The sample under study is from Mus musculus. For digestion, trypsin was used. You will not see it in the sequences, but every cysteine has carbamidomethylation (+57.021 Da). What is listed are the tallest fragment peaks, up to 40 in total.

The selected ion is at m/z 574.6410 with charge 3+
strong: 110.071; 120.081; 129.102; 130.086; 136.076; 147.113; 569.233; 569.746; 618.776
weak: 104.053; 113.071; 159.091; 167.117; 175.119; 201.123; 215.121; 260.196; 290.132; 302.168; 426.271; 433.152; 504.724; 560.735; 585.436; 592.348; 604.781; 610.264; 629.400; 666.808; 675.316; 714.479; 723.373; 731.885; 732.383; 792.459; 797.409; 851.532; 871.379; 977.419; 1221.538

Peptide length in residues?
Its length is 13 residues.

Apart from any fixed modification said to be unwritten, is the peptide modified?
None to report.

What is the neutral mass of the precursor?
With 1.00728 as the proton mass, (m/z − 1.00728) × 3 = 1720.901 Da.

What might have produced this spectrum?
1) KMWDYFHEVLLIK	0.99

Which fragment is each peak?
[(104.05, "imm(M)"), (110.07, "imm(H)"), (120.08, "imm(F)"), (129.10, "y1-H2O"), (130.09, "y1-NH3"), (136.08, "imm(Y)"), (147.11, "y1"), (159.09, "imm(W)"), (260.20, "y2"), (426.27, "y7 2+"), (433.15, "internal MWD"), (504.72, "b7 2+"), (560.74, "b8-NH3 2+"), (585.44, "y5"), (610.26, "b9-NH3 2+"), (618.78, "b9 2+"), (666.81, "b10-NH3 2+"), (675.32, "b10 2+"), (714.48, "y6"), (723.37, "y11-NH3 2+"), (731.89, "y11 2+"), (732.38, "y11 2+ M+1"), (797.41, "y12 2+"), (851.53, "y7"), (871.38, "b6")]

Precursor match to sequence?
The theoretical m/z is 574.6410, which gives an error of 0.0 ppm.

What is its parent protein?
Ectonucleotide pyrophosphatase/phosphodiesterase family member 3 (Enpp3, Q6DYE8), residues 722 to 734.

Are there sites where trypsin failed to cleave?
Yes; the enzyme missed 1, after K1.